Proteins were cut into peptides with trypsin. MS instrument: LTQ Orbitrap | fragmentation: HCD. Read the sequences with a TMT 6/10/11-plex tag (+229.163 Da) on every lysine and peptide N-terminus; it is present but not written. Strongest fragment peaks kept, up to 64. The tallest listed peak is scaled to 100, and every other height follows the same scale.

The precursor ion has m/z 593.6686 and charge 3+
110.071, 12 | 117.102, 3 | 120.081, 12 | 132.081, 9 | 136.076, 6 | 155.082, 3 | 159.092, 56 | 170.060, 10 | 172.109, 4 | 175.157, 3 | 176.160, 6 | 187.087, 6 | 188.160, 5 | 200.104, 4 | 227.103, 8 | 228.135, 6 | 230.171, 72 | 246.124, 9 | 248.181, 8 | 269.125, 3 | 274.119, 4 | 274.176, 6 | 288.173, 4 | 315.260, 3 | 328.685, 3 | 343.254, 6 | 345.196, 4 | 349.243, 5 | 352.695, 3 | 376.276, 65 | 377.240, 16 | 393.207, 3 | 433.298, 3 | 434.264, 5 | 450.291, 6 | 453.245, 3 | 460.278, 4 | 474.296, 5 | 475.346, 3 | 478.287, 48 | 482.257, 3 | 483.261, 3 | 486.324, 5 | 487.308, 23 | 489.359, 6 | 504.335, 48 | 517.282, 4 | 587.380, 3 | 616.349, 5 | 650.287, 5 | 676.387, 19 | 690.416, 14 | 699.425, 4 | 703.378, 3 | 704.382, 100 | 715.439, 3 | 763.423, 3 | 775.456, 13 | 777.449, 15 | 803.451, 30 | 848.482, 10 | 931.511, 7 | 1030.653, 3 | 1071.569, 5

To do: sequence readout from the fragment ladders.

Neutral precursor mass: 1777.984 Da, from m/z 593.6686 at charge 3+.

y-ion series, C-terminus onward, starting at 19.018 (water plus a proton):
y1 376.276: +357.258 = K(+229.16)
y2 504.335: +128.059 = Q
y3 690.416: +186.081 = W
y4 777.449: +87.033 = S
y5 848.482: +71.033 = A
Beyond the last y ion, up to the whole peptide (MH+): 930.51 = a gap, not read here

b series (read from the N-terminus; start 1.007, a proton):
b1 377.240: +376.233 = F with the terminal +229.16
b2 478.287: +101.047 = T
b4 704.382: +226.095 = a gap that could be E + P
b5 803.451: +99.069 = V
b6 931.511: +128.060 = Q

Partial sequence: FT(226.095 Da)VQASWQK.

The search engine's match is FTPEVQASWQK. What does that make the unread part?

PE weighs 226.095, for the gap of 226.095.
Its calculated mass is 1777.977 Da, and the precursor gives 1777.984.

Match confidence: 0.99
Annotation: b4 704.382 | intact tag 230.171 | y1 376.276 | imm. W 159.092 | b2 478.287 | y2 504.335 | b5 803.451 | y2-NH3 487.308 | a4 676.387 | b1 377.240 | y4 777.449 | y3 690.416 | a5 775.456 | imm. F 120.081 | y5 848.482 | SW-CO internal 246.124 | PE internal 227.103 | b6 931.511 | VQ internal 228.135 | a2 450.291 | b8-H2O 1071.569 | y2-H2O 486.324 | a1 349.243 | b2-H2O 460.278 | SW internal 274.119 | QA-CO internal 172.109 | QA internal 200.104